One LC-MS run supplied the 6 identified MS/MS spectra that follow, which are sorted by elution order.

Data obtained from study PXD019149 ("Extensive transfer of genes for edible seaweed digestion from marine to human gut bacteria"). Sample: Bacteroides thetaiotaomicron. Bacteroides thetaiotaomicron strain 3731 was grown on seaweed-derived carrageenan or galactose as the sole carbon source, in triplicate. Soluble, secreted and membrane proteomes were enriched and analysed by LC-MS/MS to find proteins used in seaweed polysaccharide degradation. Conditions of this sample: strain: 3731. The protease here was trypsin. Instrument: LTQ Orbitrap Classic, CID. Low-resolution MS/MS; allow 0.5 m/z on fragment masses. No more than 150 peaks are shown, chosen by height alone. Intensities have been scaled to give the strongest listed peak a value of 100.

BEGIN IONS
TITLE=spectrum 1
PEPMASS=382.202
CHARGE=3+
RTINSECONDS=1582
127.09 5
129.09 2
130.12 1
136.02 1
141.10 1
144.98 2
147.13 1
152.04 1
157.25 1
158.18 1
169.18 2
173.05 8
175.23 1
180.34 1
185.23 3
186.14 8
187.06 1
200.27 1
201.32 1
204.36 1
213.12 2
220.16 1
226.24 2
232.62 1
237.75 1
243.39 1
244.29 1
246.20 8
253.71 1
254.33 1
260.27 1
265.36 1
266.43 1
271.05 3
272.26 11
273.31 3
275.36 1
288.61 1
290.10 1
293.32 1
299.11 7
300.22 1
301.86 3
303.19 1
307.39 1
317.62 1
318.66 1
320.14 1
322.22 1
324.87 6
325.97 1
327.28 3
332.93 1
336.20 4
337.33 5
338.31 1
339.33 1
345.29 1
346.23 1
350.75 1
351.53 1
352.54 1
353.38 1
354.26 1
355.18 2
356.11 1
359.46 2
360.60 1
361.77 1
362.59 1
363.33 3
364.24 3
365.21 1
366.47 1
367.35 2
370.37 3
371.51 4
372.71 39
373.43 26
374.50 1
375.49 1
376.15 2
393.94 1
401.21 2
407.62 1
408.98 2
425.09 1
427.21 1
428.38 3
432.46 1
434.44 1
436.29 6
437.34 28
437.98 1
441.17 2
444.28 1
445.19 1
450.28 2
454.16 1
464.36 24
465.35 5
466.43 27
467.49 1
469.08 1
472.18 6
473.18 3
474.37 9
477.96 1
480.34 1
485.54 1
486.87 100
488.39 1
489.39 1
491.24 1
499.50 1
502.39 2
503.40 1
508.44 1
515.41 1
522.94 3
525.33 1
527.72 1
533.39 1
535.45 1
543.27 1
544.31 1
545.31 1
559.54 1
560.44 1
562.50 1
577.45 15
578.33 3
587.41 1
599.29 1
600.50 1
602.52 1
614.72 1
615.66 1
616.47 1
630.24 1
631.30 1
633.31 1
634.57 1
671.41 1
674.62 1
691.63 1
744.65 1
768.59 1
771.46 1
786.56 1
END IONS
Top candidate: GDVEAAKDIAR - secure, 99%
Share of listed intensity explained: 47%; Residues whose order the peaks leave open: G1-D2, D8-I9, A10-R11
Explained peaks: 173.05 b2, 246.20 y2, 272.26 b6 2+ or b3, 301.86 y5 2+, 336.20 b7 2+, 337.33 y6 2+, 372.71 y7 2+, 401.21 b4, 437.34 y8 2+, 450.28 b9 2+, 472.18 b5, 474.37 y4, 486.87 y9 2+

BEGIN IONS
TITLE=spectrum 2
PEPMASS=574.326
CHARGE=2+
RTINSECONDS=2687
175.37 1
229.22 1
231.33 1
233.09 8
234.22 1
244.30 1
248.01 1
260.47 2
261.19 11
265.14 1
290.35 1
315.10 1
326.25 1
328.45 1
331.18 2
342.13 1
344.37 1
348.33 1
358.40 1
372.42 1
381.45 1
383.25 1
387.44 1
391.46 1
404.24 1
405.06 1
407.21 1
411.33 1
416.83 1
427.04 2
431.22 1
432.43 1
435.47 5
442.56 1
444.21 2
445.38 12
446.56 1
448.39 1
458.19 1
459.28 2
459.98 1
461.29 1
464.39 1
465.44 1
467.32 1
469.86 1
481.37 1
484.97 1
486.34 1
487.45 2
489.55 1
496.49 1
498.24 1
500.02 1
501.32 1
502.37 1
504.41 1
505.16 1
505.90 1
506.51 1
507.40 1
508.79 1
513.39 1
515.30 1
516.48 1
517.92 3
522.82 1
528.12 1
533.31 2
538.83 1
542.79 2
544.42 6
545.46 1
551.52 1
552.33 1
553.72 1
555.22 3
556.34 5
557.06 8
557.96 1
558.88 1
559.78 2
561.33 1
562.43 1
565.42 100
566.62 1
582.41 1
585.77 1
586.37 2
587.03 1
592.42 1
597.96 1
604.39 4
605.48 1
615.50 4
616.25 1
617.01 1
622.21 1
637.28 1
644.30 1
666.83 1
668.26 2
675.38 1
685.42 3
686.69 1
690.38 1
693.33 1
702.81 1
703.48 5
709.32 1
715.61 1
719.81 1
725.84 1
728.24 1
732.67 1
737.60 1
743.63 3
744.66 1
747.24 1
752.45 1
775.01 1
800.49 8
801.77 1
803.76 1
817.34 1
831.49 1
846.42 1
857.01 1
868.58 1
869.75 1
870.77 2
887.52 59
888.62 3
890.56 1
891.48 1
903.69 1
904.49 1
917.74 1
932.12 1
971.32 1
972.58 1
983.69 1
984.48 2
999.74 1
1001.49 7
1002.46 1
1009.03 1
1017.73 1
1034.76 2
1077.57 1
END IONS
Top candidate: LFSGQAVNALK - secure, 99%
Share of listed intensity explained: 70%; Residues whose order the peaks leave open: N8-L10
Explained peaks: 233.09 a2, 261.19 b2, 435.47 y9-H2O 2+, 445.38 y4, 446.56 y4 M+1, 517.92 y10 2+, 533.31 b5, 544.42 y5, 545.46 y5 M+1, 565.42 p-H2O 2+, 604.39 b6, 605.48 b6 M+1, 615.50 y6, 685.42 b7-H2O, 703.48 b7, 743.63 y7, 744.66 y7 M+1, 800.49 y8, 887.52 y9, 1001.49 b10, 1002.46 b10 M+1

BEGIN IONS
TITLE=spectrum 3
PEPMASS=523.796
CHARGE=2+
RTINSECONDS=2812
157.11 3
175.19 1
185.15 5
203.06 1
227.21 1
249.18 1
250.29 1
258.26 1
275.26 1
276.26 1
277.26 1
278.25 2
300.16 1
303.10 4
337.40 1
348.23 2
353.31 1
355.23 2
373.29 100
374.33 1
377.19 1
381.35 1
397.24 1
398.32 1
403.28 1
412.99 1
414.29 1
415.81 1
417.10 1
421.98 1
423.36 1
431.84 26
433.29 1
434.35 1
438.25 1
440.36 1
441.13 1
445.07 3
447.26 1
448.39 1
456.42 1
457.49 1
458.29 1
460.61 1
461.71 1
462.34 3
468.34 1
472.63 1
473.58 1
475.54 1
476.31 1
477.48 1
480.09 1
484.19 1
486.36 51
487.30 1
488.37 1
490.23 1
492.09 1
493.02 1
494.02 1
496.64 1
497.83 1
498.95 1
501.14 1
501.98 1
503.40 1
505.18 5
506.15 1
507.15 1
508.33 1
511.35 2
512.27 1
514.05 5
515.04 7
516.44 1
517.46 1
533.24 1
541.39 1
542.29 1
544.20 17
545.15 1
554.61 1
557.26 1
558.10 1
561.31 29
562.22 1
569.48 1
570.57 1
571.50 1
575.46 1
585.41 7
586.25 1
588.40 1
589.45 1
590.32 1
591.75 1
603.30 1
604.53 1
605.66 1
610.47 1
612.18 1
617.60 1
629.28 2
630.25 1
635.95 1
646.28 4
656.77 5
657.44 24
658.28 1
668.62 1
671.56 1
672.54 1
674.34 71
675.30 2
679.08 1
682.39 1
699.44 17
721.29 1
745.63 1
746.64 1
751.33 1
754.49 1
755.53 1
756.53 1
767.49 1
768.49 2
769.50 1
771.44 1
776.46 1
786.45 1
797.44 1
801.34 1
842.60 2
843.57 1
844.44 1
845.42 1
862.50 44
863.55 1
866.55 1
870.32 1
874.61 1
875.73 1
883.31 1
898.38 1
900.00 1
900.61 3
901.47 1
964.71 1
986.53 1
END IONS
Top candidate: ALYNVIPEK - secure, 99%
Share of listed intensity explained: 82%; Residues whose order the peaks leave open: A1-L2, P7-E8
Explained peaks: 157.11 a2, 185.15 b2, 348.23 b3, 373.29 y3, 374.33 y3 M+1, 431.84 y7 2+, 462.34 b4, 486.36 y4, 487.30 y4 M+1, 515.04 p-H2O 2+, 544.20 b5-NH3, 545.15 b5-NH3 M+1, 561.31 b5, 562.22 b5 M+1, 585.41 y5, 586.25 y5 M+1, 657.44 b6-NH3, 658.28 b6-NH3 M+1, 674.34 b6, 675.30 b6 M+1, 699.44 y6, 862.50 y7, 863.55 y7 M+1, 900.61 b8, 901.47 b8 M+1

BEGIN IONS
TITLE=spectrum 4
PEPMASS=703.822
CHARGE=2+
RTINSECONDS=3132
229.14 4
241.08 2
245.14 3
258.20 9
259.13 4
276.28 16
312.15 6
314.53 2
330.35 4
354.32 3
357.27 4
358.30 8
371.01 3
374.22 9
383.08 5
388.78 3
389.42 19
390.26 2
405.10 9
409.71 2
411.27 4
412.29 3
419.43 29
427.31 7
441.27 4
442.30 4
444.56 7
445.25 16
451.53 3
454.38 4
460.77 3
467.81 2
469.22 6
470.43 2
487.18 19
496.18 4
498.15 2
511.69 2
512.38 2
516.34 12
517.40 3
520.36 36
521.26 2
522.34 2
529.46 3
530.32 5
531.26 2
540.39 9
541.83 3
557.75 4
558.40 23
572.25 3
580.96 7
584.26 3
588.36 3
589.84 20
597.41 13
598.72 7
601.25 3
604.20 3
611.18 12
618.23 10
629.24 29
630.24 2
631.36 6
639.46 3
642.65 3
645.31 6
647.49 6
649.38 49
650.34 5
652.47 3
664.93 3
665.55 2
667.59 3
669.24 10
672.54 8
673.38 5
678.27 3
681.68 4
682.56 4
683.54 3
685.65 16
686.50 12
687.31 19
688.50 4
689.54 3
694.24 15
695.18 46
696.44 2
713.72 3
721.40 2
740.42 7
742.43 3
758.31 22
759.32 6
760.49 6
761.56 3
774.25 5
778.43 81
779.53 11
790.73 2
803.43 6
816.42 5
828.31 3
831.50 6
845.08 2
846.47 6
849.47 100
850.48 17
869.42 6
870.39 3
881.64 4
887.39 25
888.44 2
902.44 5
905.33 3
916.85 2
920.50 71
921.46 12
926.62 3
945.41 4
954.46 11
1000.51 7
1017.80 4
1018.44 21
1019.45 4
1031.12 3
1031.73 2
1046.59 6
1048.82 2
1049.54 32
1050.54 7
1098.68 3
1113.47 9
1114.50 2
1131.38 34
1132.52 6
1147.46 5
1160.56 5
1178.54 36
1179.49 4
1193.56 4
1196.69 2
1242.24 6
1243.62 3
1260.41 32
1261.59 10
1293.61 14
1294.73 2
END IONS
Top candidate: IDEEAAEEMIEK - secure, 99%
Share of listed intensity explained: 59%; Residues whose order the peaks leave open: E11-K12
Explained peaks: 229.14 b2, 258.20 y2-H2O, 276.28 y2, 358.30 b3, 389.42 y3, 390.26 y3 M+1, 469.22 b4-H2O, 487.18 b4, 516.34 y9-H2O 2+, 520.36 y4, 521.26 y4 M+1, 530.32 a5, 540.39 b5-H2O, 558.40 b5, 589.84 y10 2+, 629.24 b6, 630.24 b6 M+1, 631.36 y5-H2O, 649.38 y5, 650.34 y5 M+1, 695.18 p-H2O 2+, 740.42 b7-H2O, 758.31 b7, 759.32 b7 M+1, 778.43 y6, 779.53 y6 M+1, 849.47 y7, 850.48 y7 M+1, 869.42 b8-H2O, 870.39 b8-H2O M+1, 887.39 b8, 888.44 b8 M+1, 902.44 y8-H2O, 920.50 y8, 921.46 y8 M+1, 1000.51 b9-H2O, 1018.44 b9, 1019.45 b9 M+1, 1049.54 y9, 1050.54 y9 M+1, 1113.47 b10-H2O, 1114.50 b10-H2O M+1, 1160.56 y10-H2O, 1178.54 y10, 1179.49 y10 M+1, 1293.61 y11, 1294.73 y11 M+1

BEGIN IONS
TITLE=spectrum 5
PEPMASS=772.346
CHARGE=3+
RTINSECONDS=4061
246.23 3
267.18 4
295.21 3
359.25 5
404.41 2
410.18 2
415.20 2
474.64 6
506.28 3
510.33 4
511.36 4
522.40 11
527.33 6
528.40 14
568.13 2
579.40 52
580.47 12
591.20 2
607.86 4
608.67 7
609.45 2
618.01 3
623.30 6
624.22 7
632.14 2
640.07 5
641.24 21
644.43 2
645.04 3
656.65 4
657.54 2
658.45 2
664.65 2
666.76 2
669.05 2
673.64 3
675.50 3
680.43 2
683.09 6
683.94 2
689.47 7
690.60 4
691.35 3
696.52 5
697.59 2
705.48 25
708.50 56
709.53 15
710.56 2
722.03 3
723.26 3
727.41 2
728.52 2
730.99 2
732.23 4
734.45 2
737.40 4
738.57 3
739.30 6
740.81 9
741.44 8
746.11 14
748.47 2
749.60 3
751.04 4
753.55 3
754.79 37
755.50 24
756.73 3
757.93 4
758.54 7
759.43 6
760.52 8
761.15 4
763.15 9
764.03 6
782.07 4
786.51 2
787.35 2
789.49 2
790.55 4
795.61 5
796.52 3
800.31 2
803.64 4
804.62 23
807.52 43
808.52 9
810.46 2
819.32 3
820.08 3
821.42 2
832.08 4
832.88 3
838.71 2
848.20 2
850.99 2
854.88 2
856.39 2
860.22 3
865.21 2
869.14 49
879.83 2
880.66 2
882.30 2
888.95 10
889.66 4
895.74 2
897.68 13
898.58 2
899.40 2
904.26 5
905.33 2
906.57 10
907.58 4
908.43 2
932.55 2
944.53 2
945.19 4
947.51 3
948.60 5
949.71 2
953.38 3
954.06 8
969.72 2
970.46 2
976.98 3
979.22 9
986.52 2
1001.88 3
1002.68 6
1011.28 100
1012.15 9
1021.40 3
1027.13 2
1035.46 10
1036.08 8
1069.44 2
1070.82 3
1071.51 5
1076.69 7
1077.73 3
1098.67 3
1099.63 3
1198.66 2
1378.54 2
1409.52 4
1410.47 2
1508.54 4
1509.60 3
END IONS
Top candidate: YMDENFVEHDEVVEGYLAR - secure, 99%
Share of listed intensity explained: 54%; Residues whose order the peaks leave open: Y1-M2, E4-F6, V7-E8, H9-D10, A18-R19
Explained peaks: 246.23 y2, 267.18 a2, 295.21 b2, 359.25 y3, 410.18 b3, 522.40 y4, 579.40 y5, 580.47 y5 M+1, 641.24 b10 2+, 644.43 y11 2+, 705.48 b11 2+, 708.50 y6, 709.53 y6 M+1, 746.11 b12-H2O 2+, 754.79 b12 2+, 758.54 y13 2+, 800.31 b6, 804.62 b13 2+, 807.52 y7, 808.52 y7 M+1, 869.14 b14 2+, 897.68 b15 2+, 906.57 y8, 907.58 y8 M+1, 979.22 b16 2+, 1011.28 y17 2+, 1035.46 b17 2+, 1409.52 b11, 1410.47 b11 M+1

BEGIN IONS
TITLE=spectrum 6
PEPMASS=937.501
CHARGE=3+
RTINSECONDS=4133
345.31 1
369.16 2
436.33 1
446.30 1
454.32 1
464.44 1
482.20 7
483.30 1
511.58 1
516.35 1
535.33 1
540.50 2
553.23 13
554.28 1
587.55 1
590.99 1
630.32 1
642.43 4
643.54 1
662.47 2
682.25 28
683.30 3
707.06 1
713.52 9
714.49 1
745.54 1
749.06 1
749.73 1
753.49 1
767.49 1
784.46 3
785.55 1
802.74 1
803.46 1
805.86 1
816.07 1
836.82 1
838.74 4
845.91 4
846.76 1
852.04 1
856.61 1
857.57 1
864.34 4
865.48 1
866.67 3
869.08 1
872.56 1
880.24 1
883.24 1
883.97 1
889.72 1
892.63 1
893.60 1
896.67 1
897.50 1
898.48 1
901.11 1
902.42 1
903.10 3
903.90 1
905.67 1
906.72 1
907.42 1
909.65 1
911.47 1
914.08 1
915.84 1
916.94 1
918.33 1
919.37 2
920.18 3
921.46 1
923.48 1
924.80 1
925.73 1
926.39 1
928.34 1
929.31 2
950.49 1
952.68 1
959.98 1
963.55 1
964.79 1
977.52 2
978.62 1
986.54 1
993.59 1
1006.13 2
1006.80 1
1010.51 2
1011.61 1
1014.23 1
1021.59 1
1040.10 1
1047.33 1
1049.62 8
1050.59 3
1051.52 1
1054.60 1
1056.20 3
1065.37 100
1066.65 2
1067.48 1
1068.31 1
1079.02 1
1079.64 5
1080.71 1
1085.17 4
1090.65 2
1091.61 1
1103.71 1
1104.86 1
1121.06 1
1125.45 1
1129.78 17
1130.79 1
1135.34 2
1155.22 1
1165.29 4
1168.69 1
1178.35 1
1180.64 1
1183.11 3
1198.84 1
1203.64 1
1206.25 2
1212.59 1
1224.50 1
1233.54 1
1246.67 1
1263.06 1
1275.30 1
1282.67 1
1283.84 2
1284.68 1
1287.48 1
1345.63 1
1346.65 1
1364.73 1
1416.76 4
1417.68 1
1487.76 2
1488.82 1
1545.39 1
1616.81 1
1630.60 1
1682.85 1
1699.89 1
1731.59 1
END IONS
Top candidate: (pyro)-QQELAEPQVEAPVEVTPVVAAPVTTPK - secure, 99%
Share of listed intensity explained: 66%; Residues whose order the peaks leave open: Q1-E3, P7-V9, A11-T16, P17-V19, P22-V23, T24-K27
Explained peaks: 369.16 b3, 482.20 b4, 483.30 b4 M+1, 553.23 b5, 554.28 b5 M+1, 642.43 y6, 643.54 y6 M+1, 682.25 b6, 683.30 b6 M+1, 713.52 y7, 714.49 y7 M+1, 784.46 y8, 785.55 y8 M+1, 838.74 y17 2+, 866.67 b16 2+, 903.10 y18 2+, 1049.62 b20 2+, 1056.20 y21-H2O 2+, 1065.37 y21 2+, 1079.64 y11, 1080.71 y11 M+1, 1085.17 b21 2+, 1129.78 y22 2+, 1165.29 y23 2+, 1183.11 b23 2+